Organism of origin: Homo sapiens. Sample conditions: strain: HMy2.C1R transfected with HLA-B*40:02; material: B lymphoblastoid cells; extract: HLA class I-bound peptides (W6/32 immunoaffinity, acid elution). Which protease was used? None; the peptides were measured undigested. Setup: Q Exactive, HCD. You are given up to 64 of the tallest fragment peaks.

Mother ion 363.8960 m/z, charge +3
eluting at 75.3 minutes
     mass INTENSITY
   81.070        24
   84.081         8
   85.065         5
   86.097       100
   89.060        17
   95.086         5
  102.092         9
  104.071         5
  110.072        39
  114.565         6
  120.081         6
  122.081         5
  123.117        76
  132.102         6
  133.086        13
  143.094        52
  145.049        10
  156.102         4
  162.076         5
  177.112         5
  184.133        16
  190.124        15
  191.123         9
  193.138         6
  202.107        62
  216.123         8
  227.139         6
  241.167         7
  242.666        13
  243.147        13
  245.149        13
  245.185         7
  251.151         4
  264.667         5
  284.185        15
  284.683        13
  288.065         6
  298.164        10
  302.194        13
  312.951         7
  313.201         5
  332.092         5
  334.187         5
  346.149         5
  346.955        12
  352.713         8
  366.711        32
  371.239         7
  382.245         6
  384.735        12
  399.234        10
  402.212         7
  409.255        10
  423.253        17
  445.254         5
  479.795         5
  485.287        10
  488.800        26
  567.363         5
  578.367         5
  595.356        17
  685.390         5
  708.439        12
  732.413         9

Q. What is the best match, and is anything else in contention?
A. LERLPVHLL
Probability: 99%
Other candidates: none

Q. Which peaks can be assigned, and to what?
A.
86.097  L/I immonium
110.072  H immonium
132.102  y1
245.185  y2
334.187  internal PVH
371.239  a3
382.245  y3
399.234  b3
423.253  b7^2+
479.795  b8^2+
488.800  y8^2+
578.367  y5
708.439  b6